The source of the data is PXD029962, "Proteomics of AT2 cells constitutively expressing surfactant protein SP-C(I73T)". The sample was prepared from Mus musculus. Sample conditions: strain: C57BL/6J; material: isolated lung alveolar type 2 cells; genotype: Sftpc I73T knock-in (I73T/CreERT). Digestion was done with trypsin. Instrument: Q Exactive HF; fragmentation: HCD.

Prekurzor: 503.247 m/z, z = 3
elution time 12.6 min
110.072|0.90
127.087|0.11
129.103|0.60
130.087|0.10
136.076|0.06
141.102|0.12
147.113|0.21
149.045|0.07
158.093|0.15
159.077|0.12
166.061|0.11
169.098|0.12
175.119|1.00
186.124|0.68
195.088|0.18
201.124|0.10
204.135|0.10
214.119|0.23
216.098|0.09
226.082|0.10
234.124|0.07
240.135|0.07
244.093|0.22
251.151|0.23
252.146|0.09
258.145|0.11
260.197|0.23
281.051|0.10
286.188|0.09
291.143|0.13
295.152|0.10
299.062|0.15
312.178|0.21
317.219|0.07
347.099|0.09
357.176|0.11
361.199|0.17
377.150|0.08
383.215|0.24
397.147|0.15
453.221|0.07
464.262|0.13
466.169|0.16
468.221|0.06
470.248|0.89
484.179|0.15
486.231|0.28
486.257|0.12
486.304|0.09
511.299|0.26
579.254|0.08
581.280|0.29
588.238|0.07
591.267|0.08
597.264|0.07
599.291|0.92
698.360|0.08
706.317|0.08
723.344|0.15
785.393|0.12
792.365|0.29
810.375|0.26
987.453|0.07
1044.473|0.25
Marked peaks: 175.119 (y1); 312.178 (y2); 383.215 (y3); 470.248 (y4); 599.291 (y5); 698.360 (y6); 785.393 (y7); 987.453 (y9); 1044.473 (y10); 591.267 (y11++); 214.119 (b2); 464.262 (b4); 723.344 (b7); 810.375 (b8); 158.093 (y1-NH3); 295.152 (y2-NH3); 453.221 (y4-NH3); 581.280 (y5-H2O); 291.143 (y5-H2O++); 706.317 (b7-NH3); 792.365 (b8-H2O); 186.124 (a2); 159.077 (int. SA); 195.088 (int. HG); 251.151 (int. IH); 397.147 (int. HGSD); 110.072 (imm. H)
Sequence: NVIHGSDSVESAHR
P(correct): 0.99
Alternatives: none found
Explained intensity: 62%
Observed mass: 1506.719 Da